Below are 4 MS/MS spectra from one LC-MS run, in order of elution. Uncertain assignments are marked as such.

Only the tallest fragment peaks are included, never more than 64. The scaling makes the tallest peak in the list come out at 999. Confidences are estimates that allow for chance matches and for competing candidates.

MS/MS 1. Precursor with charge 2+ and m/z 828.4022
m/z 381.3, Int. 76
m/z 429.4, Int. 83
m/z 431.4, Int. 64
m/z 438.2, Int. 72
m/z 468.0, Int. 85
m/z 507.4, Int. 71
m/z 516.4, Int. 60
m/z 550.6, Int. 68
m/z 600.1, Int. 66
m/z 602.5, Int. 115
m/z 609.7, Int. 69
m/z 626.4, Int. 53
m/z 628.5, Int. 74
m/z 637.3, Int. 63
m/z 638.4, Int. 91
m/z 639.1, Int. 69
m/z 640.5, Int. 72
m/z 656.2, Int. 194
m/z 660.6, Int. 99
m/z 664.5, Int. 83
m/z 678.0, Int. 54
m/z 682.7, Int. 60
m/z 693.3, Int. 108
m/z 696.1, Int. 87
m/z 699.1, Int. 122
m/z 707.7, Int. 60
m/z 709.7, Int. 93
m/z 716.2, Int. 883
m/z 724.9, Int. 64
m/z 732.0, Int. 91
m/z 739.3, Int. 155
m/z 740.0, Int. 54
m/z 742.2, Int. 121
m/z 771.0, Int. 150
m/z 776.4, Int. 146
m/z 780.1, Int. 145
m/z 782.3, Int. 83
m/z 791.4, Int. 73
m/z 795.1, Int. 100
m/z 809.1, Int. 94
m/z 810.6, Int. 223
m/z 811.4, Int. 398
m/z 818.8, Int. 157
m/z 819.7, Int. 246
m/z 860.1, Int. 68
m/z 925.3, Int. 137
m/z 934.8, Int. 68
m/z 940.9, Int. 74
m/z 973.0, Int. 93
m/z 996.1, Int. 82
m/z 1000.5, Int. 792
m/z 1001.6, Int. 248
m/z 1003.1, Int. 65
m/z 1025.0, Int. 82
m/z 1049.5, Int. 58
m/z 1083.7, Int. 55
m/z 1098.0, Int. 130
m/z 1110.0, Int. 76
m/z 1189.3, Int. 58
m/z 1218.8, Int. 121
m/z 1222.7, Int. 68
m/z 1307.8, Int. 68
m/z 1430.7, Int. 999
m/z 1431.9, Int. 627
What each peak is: 660.6 (y6), 1000.5 (y9), 1218.8 (y11), 1430.7 (y13), 716.2 (y13++), 780.1 (y14++), 438.2 (b4), 656.2 (b6), 771.0 (y14-H2O++), 507.4 (b5-H2O), 638.4 (b6-H2O), 639.1 (b6-NH3), 819.7 (precursor-H2O++), 1001.6 (y9 iso1), 1431.9 (y13 iso1)
Potential peptides:
  PQPDSMPQDLSEALK (prob. 80%)
Observed mass: 1654.790 Da

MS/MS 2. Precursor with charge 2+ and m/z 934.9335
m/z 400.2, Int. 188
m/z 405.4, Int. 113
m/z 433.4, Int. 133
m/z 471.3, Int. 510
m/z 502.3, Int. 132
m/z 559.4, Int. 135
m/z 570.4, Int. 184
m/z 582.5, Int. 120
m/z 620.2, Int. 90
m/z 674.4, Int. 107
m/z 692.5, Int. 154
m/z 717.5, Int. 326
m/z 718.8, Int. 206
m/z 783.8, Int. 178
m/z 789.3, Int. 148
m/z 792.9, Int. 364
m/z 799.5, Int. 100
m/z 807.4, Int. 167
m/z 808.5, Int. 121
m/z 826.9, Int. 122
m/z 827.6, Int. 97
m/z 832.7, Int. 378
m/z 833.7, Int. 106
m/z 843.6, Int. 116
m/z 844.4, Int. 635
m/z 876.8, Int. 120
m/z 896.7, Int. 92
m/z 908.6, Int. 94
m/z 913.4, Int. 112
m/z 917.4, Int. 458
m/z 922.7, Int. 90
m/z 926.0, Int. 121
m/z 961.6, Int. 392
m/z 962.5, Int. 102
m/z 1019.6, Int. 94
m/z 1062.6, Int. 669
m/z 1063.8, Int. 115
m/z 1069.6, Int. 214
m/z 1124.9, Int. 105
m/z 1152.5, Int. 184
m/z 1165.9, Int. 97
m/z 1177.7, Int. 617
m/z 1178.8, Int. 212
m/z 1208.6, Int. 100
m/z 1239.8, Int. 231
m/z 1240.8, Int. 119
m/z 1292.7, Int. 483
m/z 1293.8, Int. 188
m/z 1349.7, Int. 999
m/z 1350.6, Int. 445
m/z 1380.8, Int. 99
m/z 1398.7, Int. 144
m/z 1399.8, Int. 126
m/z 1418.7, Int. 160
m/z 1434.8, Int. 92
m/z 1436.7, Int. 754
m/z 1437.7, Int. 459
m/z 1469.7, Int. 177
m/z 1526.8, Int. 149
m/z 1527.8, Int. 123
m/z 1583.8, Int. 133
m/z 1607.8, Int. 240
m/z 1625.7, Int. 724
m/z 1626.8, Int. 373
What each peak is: 400.2 (y4), 471.3 (y5), 570.4 (y6), 717.5 (y7), 832.7 (y8), 961.6 (y9), 1062.6 (y10), 1177.7 (y11), 1292.7 (y12), 1349.7 (y13), 1436.7 (y14), 1583.8 (y15), 433.4 (b4), 807.4 (b8), 1152.5 (b11), 1398.7 (b13), 1469.7 (b14), 1526.8 (b15), 1625.7 (b16), 1418.7 (y14-H2O), 502.3 (b5-H2O), 559.4 (b6-H2O), 674.4 (b7-H2O), 789.3 (b8-H2O), 1607.8 (b16-H2O), 926.0 (precursor-H2O++), 833.7 (y8 iso1), 962.5 (y9 iso1), 1063.8 (y10 iso1), 1178.8 (y11 iso1), 1293.8 (y12 iso1), 1350.6 (y13 iso1), 1399.8 (b13 iso1), 1437.7 (y14 iso1), 1527.8 (b15 iso1), 1626.8 (b16 iso1)
Potential peptides:
  VGEFSGDDTEDFVAGVPK (prob. 99%)
Chemical formula: C82H121N19O31
Theoretical neutral mass: 1867.8476 Da
Cleavages seen: 14 of 17
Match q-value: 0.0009
Observed mass: 1867.852 Da
Cleavage: one end was not made by the enzyme

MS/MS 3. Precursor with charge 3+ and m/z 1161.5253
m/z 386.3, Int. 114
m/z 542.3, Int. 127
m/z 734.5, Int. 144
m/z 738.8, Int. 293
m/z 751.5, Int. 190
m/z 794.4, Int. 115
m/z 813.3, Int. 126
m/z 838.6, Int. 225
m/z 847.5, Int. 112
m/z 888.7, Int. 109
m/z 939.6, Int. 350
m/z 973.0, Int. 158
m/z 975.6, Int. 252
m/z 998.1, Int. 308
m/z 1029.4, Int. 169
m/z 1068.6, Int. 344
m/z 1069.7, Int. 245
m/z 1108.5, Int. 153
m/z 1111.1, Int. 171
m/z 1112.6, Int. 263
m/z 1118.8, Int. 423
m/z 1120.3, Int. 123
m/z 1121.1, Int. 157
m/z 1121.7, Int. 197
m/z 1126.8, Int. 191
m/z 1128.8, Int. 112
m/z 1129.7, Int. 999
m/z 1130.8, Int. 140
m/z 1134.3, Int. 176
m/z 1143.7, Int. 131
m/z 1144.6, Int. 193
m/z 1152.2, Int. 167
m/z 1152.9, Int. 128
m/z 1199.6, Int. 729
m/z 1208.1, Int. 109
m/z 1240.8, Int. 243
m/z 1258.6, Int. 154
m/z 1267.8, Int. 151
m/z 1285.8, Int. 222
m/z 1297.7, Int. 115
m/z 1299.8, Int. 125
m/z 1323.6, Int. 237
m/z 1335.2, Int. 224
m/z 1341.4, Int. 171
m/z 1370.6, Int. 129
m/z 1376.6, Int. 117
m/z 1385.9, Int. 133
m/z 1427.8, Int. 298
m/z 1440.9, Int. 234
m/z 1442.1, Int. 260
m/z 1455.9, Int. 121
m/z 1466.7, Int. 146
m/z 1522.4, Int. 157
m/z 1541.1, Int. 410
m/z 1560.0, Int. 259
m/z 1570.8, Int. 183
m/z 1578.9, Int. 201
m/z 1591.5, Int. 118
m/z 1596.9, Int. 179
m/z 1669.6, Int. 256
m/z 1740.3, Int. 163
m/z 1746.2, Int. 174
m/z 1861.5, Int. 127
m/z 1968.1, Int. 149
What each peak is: 751.5 (y6), 838.6 (y7), 939.6 (y8), 1068.6 (y9), 1199.6 (y10), 1427.8 (y12), 1968.1 (y17), 1208.1 (b21++), 734.5 (y6-NH3), 975.6 (y17-H2O++), 1069.7 (y9 iso1)
Potential peptides:
  LTEELQTVEN[Deamidated]GYHDNPTLEVMETSSEMQEK (prob. 55%)
  LTEELQTVENGYHDNPTLEVMETSSEMQEK isolated at M+1 (prob. 10%)
  LTEELQ[Deamidated]TVENGYHDNPTLEVMETSSEMQEK (prob. 5%)
Observed mass: 3481.554 Da

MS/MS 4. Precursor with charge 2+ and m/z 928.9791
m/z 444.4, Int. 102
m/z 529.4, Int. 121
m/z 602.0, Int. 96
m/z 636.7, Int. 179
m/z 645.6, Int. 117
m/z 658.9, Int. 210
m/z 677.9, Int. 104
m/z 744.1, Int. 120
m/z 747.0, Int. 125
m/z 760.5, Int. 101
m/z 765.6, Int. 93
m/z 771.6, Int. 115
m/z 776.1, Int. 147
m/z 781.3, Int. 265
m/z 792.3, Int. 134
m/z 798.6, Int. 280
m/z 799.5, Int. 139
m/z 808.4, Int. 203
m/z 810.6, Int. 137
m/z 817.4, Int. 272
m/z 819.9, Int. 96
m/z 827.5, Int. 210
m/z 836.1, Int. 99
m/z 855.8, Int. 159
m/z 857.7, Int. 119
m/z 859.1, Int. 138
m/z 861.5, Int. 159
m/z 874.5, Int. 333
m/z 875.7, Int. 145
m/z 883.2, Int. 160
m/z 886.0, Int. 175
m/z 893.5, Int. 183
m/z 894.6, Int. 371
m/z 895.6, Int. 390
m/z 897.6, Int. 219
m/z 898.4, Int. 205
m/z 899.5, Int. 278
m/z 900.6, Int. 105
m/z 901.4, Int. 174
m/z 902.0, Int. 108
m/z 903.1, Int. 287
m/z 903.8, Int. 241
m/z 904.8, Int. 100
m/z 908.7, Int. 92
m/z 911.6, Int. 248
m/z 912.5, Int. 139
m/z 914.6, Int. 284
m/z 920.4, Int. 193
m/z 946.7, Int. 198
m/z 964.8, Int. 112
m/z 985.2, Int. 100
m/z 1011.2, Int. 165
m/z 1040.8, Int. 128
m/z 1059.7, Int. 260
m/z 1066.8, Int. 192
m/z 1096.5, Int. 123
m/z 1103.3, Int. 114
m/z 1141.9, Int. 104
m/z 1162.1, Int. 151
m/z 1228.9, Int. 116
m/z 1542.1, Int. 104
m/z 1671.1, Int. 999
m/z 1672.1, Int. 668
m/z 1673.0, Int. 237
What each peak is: 817.4 (y8), 946.7 (y9), 1059.7 (y10), 798.6 (b8), 911.6 (b9), 1040.8 (b10), 1141.9 (b11), 1542.1 (b15), 1671.1 (b16), 893.5 (b9-H2O), 894.6 (b9-NH3), 920.4 (precursor-H2O++), 799.5 (b8 iso1), 912.5 (b9 iso1), 1672.1 (b16 iso1)
Potential peptides:
  VLGETANILETGETLEPA (prob. 90%)
Chemical formula: C80H133N19O31
Theoretical neutral mass: 1855.9415 Da
Cleavages seen: 6 of 17
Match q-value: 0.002
Observed mass: 1855.944 Da
Cleavage: one end was not made by the enzyme

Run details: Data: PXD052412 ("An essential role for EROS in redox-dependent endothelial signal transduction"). Sample organism: Homo sapiens. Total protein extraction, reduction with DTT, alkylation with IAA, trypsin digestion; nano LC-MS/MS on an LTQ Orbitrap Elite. Proteins were subjected to digestion with trypsin. The instrument in this experiment was LTQ Orbitrap Elite; ions were fragmented by CID. Low-resolution MS/MS; allow 0.5 m/z on fragment masses.